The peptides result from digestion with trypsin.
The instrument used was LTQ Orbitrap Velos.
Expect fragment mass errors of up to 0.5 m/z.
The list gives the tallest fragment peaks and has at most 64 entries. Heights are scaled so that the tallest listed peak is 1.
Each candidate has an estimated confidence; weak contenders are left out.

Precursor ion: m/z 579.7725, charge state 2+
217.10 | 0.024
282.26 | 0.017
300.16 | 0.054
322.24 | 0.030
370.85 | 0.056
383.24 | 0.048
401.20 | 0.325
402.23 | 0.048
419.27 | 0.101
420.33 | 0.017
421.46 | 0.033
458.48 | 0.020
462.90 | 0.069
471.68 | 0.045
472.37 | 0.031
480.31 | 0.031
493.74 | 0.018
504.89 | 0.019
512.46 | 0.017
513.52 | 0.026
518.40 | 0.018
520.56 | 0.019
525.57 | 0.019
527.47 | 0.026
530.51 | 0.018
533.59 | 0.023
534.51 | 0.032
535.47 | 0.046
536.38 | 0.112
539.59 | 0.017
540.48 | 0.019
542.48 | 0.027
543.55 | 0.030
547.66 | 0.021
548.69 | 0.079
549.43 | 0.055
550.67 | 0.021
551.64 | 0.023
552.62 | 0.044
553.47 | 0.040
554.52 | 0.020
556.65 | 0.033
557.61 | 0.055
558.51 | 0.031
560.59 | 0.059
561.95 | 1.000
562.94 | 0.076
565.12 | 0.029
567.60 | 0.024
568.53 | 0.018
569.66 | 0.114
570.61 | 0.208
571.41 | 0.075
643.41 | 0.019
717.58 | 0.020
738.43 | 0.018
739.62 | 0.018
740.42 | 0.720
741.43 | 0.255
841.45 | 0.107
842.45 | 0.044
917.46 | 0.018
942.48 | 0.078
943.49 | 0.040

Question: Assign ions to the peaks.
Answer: 322.24 (y2 +FR) | 480.31 (y4 +GT) | 740.42 (y6 +PY) | 841.45 (y7 +T) | 942.48 (y8 +T) | 217.10 (b2 +DT) | 419.27 (b4 +TT) | 300.16 (b3-H2O) | 401.20 (b4-H2O) | 570.61 (p-H2O++) | 402.23 (b4-H2O 13C) | 420.33 (b4 13C) | 741.43 (y6 13C) | 842.45 (y7 13C) | 943.49 (y8 13C)

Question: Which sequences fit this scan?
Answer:
1. DTTTPYGTFR: 0.99

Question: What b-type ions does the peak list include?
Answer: b2 and b4.

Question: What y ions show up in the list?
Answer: y2, y4, y6, y7 and y8.